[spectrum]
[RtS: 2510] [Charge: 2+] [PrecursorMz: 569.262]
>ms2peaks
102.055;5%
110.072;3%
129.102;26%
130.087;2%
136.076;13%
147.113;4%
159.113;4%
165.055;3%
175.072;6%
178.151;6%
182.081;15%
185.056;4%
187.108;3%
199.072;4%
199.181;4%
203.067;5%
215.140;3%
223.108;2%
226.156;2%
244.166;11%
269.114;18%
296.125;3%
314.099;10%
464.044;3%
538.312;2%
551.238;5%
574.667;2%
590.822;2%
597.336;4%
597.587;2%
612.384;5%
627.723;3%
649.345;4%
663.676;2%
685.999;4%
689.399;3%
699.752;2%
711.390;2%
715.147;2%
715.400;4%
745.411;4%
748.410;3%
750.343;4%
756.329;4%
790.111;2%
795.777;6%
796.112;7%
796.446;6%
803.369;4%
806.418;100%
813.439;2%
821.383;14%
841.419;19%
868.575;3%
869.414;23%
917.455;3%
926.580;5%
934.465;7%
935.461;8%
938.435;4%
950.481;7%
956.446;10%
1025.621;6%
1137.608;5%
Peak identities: y1 = 182.081; y2 = 269.114; y7 = 806.418; y8 = 935.461; b2 = 203.067; b7 = 756.329; b8 = 869.414; b9 = 956.446; y8-H2O = 917.455; b2-H2O = 185.056; b3-H2O = 314.099; b9-H2O = 938.435; a2 = 175.072; a8 = 841.419; internal PNRGI = 538.312; imm E = 102.055; imm Y = 136.076
Top hit: DSEPNRGISY
Confidence in the match: confident
Mods: none
Calculated mass: 1136.5098 Da
Backbone bonds with an ion: 5 of 9
Protein's organism: Homo sapiens
Order not fixed by the main ion series: D1-S2, P4-G7

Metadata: Source organism: Homo sapiens. Recorded for this sample: strain: HCT116; material: colon cancer cells. Note that the peptides were measured with no protease digestion. Note that the instrument was Orbitrap Fusion Lumos.